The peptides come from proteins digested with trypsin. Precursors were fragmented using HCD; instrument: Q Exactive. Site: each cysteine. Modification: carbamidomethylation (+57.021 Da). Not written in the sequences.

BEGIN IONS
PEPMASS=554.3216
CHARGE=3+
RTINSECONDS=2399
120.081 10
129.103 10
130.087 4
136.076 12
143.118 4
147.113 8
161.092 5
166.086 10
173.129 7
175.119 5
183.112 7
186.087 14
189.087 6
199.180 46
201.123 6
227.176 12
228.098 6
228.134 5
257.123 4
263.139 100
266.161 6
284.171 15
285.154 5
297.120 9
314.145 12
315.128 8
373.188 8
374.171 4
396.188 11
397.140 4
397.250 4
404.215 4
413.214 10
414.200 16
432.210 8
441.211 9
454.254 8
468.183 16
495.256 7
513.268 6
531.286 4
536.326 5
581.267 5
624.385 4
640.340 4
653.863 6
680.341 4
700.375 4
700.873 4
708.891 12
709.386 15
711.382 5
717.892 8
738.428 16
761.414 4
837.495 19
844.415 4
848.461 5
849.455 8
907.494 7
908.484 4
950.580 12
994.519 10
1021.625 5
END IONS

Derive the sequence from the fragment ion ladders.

The neutral mass is 1659.943 Da for the 3+ precursor at m/z 554.3216.

Reading the y ions from the C-terminus, with water plus a proton (19.018) as the start:
y1 147.113: +128.095 = K
y2 284.171: +137.058 = H
y3 397.250: +113.079 = L/I
y5 624.385: +227.135 = perhaps A + R, or L/I + N, or Q + V (order unknown)
y6 738.428: +114.043 = N
y7 837.495: +99.067 = V
y8 950.580: +113.085 = L/I
y9 1021.625: +71.045 = A
Remaining mass between the last y ion and MH+: 639.33 = residues not identified by this step

b ladder, starting at 1.007 for a proton, read from the N-terminus:
b2 227.176: +226.169 = a mass that would fit L/I + L/I
b 640.340: +413.164 = residues not identified by this step
b 711.382: +71.042 = A

The steps fix [gap 226.169][gap 413.164]ALVN[gap 227.135]LHK, where a mass stands for residues that they leave open. Any L could be I.

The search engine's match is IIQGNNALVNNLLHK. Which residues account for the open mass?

226.169: II, 226.168 by calculation
413.164: QGNN, 413.166 by calculation
227.135: NL, 227.127 by calculation
Total: 1659.942 Da calculated, 1659.943 Da from the precursor.

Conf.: 0.99
Assignments:
129.103,y1-18
130.087,y1-17
147.113,y1
199.180,a2
227.176,b2
266.161,y2-18
284.171,y2
397.250,y3
413.214,int. IQGN
624.385,y5
640.340,b6
653.863,y12^2
709.386,y13-17^2
711.382,b7
717.892,y13^2
738.428,y6
837.495,y7
950.580,y8
1021.625,y9